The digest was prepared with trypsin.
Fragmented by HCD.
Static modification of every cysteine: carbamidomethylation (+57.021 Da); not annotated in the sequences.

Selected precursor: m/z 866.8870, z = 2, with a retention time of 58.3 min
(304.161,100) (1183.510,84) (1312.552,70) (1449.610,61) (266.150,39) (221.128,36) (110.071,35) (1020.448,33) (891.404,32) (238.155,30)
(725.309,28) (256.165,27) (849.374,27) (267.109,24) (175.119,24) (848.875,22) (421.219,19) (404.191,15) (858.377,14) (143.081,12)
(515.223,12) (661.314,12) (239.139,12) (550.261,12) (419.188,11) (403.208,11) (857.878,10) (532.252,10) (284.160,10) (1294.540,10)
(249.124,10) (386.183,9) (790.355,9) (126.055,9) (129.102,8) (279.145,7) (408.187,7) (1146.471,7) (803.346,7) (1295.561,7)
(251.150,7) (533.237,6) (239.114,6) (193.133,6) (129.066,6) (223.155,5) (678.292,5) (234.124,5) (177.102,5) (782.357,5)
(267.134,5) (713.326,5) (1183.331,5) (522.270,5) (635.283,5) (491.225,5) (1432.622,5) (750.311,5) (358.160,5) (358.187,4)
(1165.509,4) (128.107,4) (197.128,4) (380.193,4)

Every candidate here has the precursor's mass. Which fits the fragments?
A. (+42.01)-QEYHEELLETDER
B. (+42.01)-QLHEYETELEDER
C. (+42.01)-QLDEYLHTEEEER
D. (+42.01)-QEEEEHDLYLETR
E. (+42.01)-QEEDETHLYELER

The answer is B, (+42.01)-QLHEYETELEDER.

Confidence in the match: very strong, 99%
Peak assignments:
ion	m/z
imm H	110.071
a1	143.081
y1	175.119
internal LH-CO	223.155
internal HE-CO	239.114
internal LH	251.150
a2	256.165
b2-H2O	266.150
internal HE	267.109
b2-NH3	267.134
b2	284.160
y2	304.161
internal LED	358.160
internal LHE	380.193
b3-H2O	403.208
b3-NH3	404.191
y3	419.188
b3	421.219
a4	522.270
b4-H2O	532.252
b4-NH3	533.237
b4	550.261
y5	661.314
b5	713.326
y11++	725.309
y6	790.355
parent-H2O++	857.878
parent-NH3++	858.377
y7	891.404
y8	1020.448
y9-H2O	1165.509
y9	1183.510
y10-H2O	1294.540
y10	1312.552
y11	1449.610